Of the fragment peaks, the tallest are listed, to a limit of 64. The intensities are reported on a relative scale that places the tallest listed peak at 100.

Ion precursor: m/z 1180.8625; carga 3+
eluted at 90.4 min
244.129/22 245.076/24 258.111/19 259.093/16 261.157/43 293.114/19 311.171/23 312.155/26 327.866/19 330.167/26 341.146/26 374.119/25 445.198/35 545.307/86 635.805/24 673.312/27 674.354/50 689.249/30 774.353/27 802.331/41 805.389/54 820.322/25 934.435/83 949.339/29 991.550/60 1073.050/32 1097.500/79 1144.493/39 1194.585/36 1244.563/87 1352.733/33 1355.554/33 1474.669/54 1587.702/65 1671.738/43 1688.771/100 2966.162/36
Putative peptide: ISEVEDEMQTFAEETITNTQFYEMEGNLNK
Match probability: 90%
Other possibilities: none
Mods: none; Elemental formula: C151H230N36O58S2; Calculated mass: 3539.5596 Da; Error: +1.7 ppm; Explained intensity: 63%
Peak identities: y2-NH3 at 244.129, internal ED at 245.076, internal EE at 259.093, y2 at 261.157, internal YE at 293.114, b3-H2O at 312.155, b3 at 330.167, internal EDE at 374.119, internal SEVE at 445.198, y5 at 545.307, b6 at 673.312, y6 at 674.354, y7 at 805.389, y8 at 934.435, y9 at 1097.500, b10-H2O at 1144.493, y10 at 1244.563, y13 at 1587.702, y14-NH3 at 1671.738, y14 at 1688.771

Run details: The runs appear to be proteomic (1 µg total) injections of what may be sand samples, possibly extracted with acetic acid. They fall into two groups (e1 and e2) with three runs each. The peptides come from proteins digested with trypsin. Fragmentation technique: HCD.